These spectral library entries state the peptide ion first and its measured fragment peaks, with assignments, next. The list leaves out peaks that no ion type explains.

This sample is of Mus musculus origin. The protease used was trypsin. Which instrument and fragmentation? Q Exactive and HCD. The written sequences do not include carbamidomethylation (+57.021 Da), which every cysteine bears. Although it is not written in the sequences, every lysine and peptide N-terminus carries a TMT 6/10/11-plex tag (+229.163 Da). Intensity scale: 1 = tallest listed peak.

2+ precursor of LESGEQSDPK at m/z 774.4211
230.170   0.41 tag ion
315.259   0.07 a1
343.254   0.10 b1
376.276   0.11 y1
444.303   0.04 a2
455.318   0.02 y2-H2O
458.236   0.01 y6-NH3 2+
472.297   0.11 b2
473.329   1.00 y2
531.336   0.02 a3
559.329   0.03 b3
616.351   0.03 b4
717.398   0.03 a5
745.393   0.07 b5
873.451   0.04 b6
942.473   0.01 b7-H2O
960.487   0.02 b7
1057.495   0.03 b8-H2O
1058.497   0.03 b8-H2O isotope
1075.511   0.26 b8
Posterior probability: 0.99

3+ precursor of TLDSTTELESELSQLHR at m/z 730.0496
102.055   0.49 imm. E
110.072   0.29 imm. H
158.093   0.10 y1-NH3
171.076   0.08 internal-ST-H2O
175.119   0.76 y1
185.092   0.11 internal-TT-H2O
189.087   0.08 internal-ST
199.072   0.16 internal-ES-H2O
203.103   0.06 internal-TT
213.087   0.15 internal-TE-H2O
215.139   0.19 internal-EL-CO
216.098   0.07 internal-SQ
217.082   0.16 internal-ES
225.124   0.07 internal-EL-H2O
230.170   0.27 tag ion
231.098   0.18 internal-TE
243.134   0.21 internal-EL
251.151   0.07 internal-LH
295.152   0.10 y2-NH3
312.178   0.30 y2
331.218   0.20 b1
425.262   0.20 y3
444.302   0.24 b2
553.321   0.13 y4
559.330   1.00 b3
628.351   0.12 b4-H2O
640.353   0.64 y5
646.361   0.47 b4
719.414   0.08 a5
747.409   0.35 b5
753.437   0.42 y6
830.446   0.42 b6-H2O
848.456   0.24 b6
882.479   0.18 y7
949.504   0.09 a7
951.503   0.07 y8-H2O
959.488   0.13 b7-H2O
969.511   0.46 y8
977.500   0.71 b7
1080.543   0.09 y9-H2O
1090.586   0.07 b8
1098.555   0.18 y9
Posterior probability: 0.99

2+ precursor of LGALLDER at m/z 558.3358
102.056   0.02 imm. E
112.087   0.05 imm. R-NH3
157.109   0.03 y1-H2O
158.093   0.07 y1-NH3
175.119   0.47 y1
217.082   0.01 internal-DE-CO
229.119   0.01 internal-LD
230.171   0.35 tag ion
242.150   0.03 internal-GAL
245.077   0.02 internal-DE
286.152   0.07 y2-H2O
287.136   0.09 y2-NH3
304.162   1.00 y2
315.260   0.09 a1
343.255   0.11 b1
400.276   0.11 b2
402.162   0.02 y3-NH3
419.189   0.01 y3
443.319   0.07 a3
471.314   0.26 b3
556.403   0.05 a4
584.398   0.21 b4
669.486   0.02 a5
697.482   0.07 b5
773.415   0.04 y7
812.509   0.26 b6
Posterior probability: 0.99

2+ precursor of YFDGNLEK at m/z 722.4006
102.056   0.02 imm. E
120.081   0.03 imm. F
136.076   0.06 imm. Y
230.170   1.00 tag ion
365.239   0.12 a1
376.276   0.31 y1
393.234   0.18 b1
487.307   0.02 y2-H2O
505.319   0.09 y2
512.307   0.04 a2
540.304   0.06 b2
618.402   0.04 y3
655.330   0.29 b3
713.889   0.03 parent-NH3 2+
732.443   0.02 y4
789.468   0.19 y5
798.401   0.02 a5
826.394   0.08 b5
904.493   0.05 y6
911.483   0.02 a6
939.478   0.03 b6
1051.566   0.04 y7
1068.523   0.04 b7
Posterior probability: 0.99